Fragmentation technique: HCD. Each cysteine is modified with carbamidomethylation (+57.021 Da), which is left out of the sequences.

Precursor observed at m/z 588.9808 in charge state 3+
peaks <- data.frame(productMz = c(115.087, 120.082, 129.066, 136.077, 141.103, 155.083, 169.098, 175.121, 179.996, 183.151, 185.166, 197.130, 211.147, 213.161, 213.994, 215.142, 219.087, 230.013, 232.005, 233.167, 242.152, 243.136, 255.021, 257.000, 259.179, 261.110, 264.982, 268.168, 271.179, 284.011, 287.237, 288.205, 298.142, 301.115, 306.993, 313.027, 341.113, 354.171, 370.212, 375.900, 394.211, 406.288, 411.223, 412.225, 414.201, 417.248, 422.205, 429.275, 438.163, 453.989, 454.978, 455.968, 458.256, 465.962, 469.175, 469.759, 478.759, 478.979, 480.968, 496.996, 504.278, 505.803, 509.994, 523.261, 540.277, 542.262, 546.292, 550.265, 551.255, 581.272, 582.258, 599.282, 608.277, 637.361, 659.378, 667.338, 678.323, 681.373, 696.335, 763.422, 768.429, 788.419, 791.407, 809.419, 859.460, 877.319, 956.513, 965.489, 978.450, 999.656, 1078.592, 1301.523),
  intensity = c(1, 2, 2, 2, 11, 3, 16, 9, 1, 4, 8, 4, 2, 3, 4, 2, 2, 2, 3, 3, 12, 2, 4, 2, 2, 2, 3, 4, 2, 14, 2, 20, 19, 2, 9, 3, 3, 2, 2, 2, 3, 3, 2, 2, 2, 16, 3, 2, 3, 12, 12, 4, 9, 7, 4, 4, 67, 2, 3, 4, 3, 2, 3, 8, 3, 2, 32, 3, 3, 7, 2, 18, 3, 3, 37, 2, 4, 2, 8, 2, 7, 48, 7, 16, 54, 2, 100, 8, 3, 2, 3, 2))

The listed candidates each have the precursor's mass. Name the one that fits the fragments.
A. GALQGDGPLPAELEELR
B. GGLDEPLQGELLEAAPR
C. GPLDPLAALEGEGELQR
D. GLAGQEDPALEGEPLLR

A, namely GALQGDGPLPAELEELR. Number of matched b and y ions: 16 for A, 1 for B, 3 for C and 3 for D.

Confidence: very high, 99%
Fragment ions:
129.07: b2
141.10: int. PA-CO
155.08: int. GP
169.10: int. PA
175.12: y1
183.15: int. PL-CO
211.15: int. PL
215.14: int. EL-CO
242.15: b3
243.14: int. EL
268.17: int. GPL
271.18: y2-NH3
288.21: y2
298.14: int. PAE
301.12: int. QGD
370.21: b4
414.20: int. LQGD
417.25: y3
469.76: y8-H2O++
478.76: y8++
542.26: b6
546.29: y4
581.27: b7-H2O
582.26: b7-NH3
599.28: b7
659.38: y5
678.32: b8-H2O
696.34: b8
788.42: y6
791.41: b9-H2O
809.42: b9
859.46: y7
956.51: y8